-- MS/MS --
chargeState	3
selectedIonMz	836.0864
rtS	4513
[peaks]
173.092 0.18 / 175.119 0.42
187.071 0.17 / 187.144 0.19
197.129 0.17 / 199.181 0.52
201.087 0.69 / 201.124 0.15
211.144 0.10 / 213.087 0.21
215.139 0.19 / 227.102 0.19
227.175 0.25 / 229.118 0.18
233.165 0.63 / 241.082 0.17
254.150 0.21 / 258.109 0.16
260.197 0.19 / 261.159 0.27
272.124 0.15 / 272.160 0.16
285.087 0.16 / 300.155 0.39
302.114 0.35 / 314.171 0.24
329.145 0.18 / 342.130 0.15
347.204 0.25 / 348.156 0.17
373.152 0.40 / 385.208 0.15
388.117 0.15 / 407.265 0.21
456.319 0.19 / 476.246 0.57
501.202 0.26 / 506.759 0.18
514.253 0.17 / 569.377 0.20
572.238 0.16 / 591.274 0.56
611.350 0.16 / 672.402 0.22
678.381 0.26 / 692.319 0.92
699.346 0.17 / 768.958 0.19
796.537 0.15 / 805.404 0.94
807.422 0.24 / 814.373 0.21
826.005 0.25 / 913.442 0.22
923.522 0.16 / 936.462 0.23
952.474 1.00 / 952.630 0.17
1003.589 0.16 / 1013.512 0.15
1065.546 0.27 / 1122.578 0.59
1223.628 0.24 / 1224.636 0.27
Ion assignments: 175.119 -> y1 +R, 347.204 -> y3 +TA, 476.246 -> y4 +E, 591.274 -> y5 +D, 692.319 -> y6 +T, 805.404 -> y7 +L, 952.474 -> y8 +F, 1122.578 -> y10 +GL, 1223.628 -> y11 +T, 302.114 -> b2 +WD, 373.152 -> b3 +A, 699.346 -> b6 +INV, 814.373 -> b7 +D, 913.442 -> b8 +V, 254.150 -> TGL-H2O internal, 272.124 -> AEA internal, 272.160 -> TGL internal, 300.155 -> DAI internal, 314.171 -> VDV internal, 329.145 -> NVD internal, 385.208 -> DVVA internal, 1224.636 -> y11 isotope
Interpretation: WDAINVDVVAEATGLFLTDETAR [0.99]
Mods: none | Chemical formula: C111H172N28O38 | Calculated monoisotopic mass: 2505.2387 Da | Error: -0.5 ppm | Explained intensity: 48% | Bonds covered: 14 of 22 | Protein's organism: Aliivibrio salmonicida | Measured neutral mass: 2505.237 Da

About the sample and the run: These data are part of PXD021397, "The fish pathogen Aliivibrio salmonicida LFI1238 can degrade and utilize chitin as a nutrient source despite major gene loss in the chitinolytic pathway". Organism of origin: Aliivibrio salmonicida LFI1238. Recorded for this sample: strain: LFI1238; medium: minimal medium with 1% beta-chitin as sole carbon source; time: mid-exponential phase. Protein cleavage by trypsin. Peptides were fragmented with HCD and the spectra were recorded on Q Exactive.